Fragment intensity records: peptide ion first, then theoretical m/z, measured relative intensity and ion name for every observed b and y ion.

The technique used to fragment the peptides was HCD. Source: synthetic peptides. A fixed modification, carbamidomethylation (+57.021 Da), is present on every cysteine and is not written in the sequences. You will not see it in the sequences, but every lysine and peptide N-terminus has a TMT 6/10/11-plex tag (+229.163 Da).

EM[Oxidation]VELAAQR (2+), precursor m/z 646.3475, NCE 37
#1 175.119[100] (y(1))
#2 303.178[8] (y(2))
#3 359.213[61] (b(1))
#4 374.215[11] (y(3))
#5 445.252[15] (y(4))
#6 506.248[17] (b(2))
#7 558.336[69] (y(5))
#8 687.378[31] (y(6))
#9 734.359[48] (b(4))
#10 786.447[55] (y(7))
#11 847.443[34] (b(5))
#12 918.480[31] (b(6))
#13 933.482[4] (y(8))
#14 989.518[11] (b(7))
#15 1117.576[7] (b(8))

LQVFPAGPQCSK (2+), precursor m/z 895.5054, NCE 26
#1 343.254[23] (b(1))
#2 376.276[10] (y(1))
#3 463.308[6] (y(2))
#4 471.313[31] (b(2))
#5 537.284[8] (y(8)^2)
#6 570.381[50] (b(3))
#7 610.818[9] (y(9)^2)
#8 623.338[7] (y(3))
#9 717.450[93] (b(4))
#10 724.382[3] (y(11)^2)
#11 814.502[2] (b(5))
#12 848.450[16] (y(5))
#13 885.540[14] (b(6))
#14 905.471[22] (y(6))
#15 942.561[11] (b(7))
#16 976.508[8] (y(7))
#17 1073.561[100] (y(8))
#18 1167.672[3] (b(9))
#19 1220.630[41] (y(9))
#20 1319.698[14] (y(10))
#21 1327.703[2] (b(10))
#22 1414.735[3] (b(11))
#23 1447.756[13] (y(11))

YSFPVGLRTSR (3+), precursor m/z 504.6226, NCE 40
#1 175.119[35] (y(1))
#2 260.154[2] (y(4)^2)
#3 262.151[6] (y(2))
#4 316.696[2] (y(5)^2)
#5 363.199[14] (y(3))
#6 393.234[20] (b(1))
#7 443.267[20] (y(8)^2)
#8 480.266[72] (b(2))
#9 516.801[8] (y(9)^2)
#10 560.317[16] (y(10)^2)
#11 575.335[3] (b(8)^2)
#12 627.334[100] (b(3))
#13 632.384[4] (y(5))
#14 669.374[6] (b(10)^2)
#15 689.405[6] (y(6))
#16 788.474[3] (y(7))
#17 823.455[6] (b(5))
#18 880.477[6] (b(6))
#19 885.526[12] (y(8))
#20 1119.627[2] (y(10))

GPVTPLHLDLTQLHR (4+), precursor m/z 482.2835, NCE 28
#1 156.593[5] (y(2)^2)
#2 175.119[23] (y(1))
#3 213.135[9] (y(3)^2)
#4 287.192[25] (b(1))
#5 312.178[50] (y(2))
#6 327.688[15] (y(5)^2)
#7 378.212[15] (y(9)^3)
#8 384.244[12] (b(2))
#9 425.262[57] (y(3))
#10 441.743[5] (y(7)^2)
#11 448.258[36] (y(11)^3)
#12 466.282[25] (b(7)^2)
#13 483.313[100] (b(3))
#14 498.285[30] (y(8)^2)
#15 553.320[44] (y(4))
#16 566.815[62] (y(9)^2)
#17 580.337[78] (b(9)^2)
#18 584.361[67] (b(4))
#19 623.357[20] (y(10)^2)
#20 636.879[47] (b(10)^2)
#21 654.368[16] (y(5))
#22 671.883[71] (y(11)^2)
#23 687.403[16] (b(11)^2)
#24 722.407[9] (y(12)^2)
#25 751.432[11] (b(12)^2)
#26 794.497[24] (b(6))
#27 882.479[21] (y(7))
#28 995.563[11] (y(8))